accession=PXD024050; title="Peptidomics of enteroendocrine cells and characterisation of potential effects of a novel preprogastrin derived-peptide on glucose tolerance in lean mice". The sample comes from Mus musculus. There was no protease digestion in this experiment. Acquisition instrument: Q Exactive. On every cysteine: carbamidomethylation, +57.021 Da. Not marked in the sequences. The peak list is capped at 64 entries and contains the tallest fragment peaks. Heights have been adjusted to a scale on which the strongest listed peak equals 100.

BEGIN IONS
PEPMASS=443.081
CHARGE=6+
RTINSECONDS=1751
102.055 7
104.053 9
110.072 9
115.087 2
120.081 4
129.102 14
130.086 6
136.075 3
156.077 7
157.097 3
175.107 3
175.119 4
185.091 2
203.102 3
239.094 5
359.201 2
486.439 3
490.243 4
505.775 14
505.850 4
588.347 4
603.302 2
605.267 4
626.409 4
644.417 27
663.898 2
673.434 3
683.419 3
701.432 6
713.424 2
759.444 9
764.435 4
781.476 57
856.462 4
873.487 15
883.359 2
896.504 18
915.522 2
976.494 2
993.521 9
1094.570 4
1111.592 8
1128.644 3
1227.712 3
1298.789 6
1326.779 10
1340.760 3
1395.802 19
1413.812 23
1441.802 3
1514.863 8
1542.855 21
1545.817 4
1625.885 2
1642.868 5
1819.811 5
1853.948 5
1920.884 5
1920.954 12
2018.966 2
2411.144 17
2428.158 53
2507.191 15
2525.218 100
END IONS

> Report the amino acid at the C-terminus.
Histidine, i.e. H.

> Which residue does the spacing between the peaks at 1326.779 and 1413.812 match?
Spacing 87.033 -> serine (S), residue mass 87.032.

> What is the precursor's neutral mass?
(m/z − 1.00728) × 6 = 2652.442 Da.

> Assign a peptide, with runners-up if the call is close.
TTTRKIVDGRVVSETNDTRVLRH
Estimated confidence: near certain, 99%
Alternatives: none found

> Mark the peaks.
102.06 = Imm-E; 110.07 = Imm-H; 156.08 = y1; 175.11 = a2; 185.09 = b2-H2O; 203.10 = b2; 359.20 = int. TTR; 505.78 = y8^2; 588.35 = b5; 663.90 = b12^2; 673.43 = a6; 683.42 = b6-H2O; 701.43 = b6; 781.48 = y6; 896.50 = y7; 915.52 = b8; 993.52 = y8-NH3; 1094.57 = y9-NH3; 1111.59 = y9; 1128.64 = b10; 1227.71 = b11; 1298.79 = a12; 1326.78 = b12; 1395.80 = b13-H2O; 1413.81 = b13; 1514.86 = a14; 1542.86 = b14; 1625.89 = b15-H2O; 1853.95 = y16

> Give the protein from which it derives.
Keratin, type I cytoskeletal 18 (Krt18, P05784), residues 401 to 423.

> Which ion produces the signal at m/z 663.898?
m/z 663.898 corresponds to b12^2, i.e. the first 12 residues (TTTRKIVDGRVV), charge 2+.

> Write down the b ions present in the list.
b2, b5, b6, b8, b10, b11, b12, b13 and b14.